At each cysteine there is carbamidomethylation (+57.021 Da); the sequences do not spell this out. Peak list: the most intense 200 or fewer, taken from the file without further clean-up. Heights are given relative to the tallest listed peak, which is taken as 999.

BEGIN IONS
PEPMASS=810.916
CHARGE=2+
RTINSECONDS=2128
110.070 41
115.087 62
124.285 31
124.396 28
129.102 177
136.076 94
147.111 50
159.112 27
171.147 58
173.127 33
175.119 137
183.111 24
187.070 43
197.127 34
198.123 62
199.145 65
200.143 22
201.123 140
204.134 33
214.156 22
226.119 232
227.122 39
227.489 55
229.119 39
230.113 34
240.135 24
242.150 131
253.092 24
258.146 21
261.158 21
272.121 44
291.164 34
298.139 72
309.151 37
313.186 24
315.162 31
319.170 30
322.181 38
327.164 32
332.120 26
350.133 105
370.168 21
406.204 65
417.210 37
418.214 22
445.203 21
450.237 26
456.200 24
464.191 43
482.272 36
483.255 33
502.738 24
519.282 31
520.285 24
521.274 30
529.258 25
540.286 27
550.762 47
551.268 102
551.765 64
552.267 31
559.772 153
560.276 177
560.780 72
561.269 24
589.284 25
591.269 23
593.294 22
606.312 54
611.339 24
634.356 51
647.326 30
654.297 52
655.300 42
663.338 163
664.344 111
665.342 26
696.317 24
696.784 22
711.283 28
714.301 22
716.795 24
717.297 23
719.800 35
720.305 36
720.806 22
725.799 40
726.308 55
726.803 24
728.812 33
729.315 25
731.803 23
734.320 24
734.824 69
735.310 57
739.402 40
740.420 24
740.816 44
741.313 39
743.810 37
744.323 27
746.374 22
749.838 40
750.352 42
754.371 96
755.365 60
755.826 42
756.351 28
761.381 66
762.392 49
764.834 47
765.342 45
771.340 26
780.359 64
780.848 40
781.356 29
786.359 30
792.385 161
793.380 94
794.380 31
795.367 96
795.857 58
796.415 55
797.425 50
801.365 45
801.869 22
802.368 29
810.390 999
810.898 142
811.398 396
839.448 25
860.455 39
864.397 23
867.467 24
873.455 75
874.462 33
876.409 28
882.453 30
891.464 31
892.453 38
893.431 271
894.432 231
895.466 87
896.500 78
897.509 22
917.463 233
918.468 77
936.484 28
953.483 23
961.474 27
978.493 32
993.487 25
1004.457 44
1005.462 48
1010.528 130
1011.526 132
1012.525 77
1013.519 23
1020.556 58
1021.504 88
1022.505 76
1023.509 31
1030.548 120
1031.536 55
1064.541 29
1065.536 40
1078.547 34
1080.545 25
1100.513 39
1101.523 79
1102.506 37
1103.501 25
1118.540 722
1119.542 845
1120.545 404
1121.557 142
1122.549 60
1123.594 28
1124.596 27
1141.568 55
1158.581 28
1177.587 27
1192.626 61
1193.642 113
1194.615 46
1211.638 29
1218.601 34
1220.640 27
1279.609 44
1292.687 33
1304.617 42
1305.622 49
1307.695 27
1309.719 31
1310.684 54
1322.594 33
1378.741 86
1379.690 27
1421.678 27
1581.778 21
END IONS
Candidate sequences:
* EGYLQIGVNTQAAEK, probability 0.90
Mods: none; Chemical formula: C70H113N19O25; Explained intensity: 9%; Cleavages seen: 8 of 14; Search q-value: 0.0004; Observed mass: 1619.817 Da; Residues the ladder does not order: E1-G2, L4-Q5, T10-E14
Fragment ions: 147.111: y1 +K, 647.326: y6, 917.463: y9 +GVN, 1030.548: y10 +I, 187.070: b2 +EG, 350.133: b3 +Y, 591.269: b5 +LQ, 761.381: b7 +IG, 860.455: b8 +V, 129.102: y1-H2O, 258.146: y2-H2O, 529.258: y5-NH3, 450.237: y9-H2O^2, 1141.568: y11-NH3, 332.120: b3-H2O, 445.203: b4-H2O, 136.076: imm Y, 918.468: y9 iso1
Probable second peptide in the scan: GAKPQGSLGVDISVPQTEGSISGSR/3 at m/z 809.75, with 175.119: y1, 319.170: y3, 406.204: y4, 482.272: b5, 663.338: y7, 739.402: b8, 792.385: y8, 893.431: y9, 1010.528: b11, 1118.540: y11

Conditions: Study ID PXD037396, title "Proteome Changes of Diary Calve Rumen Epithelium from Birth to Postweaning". Sample origin: Bos taurus. Sample details: strain: Holstein; material: rumen epithelium. The peptides come from proteins digested with trypsin. Tandem mass spectra were obtained on Q Exactive HF by means of HCD fragmentation.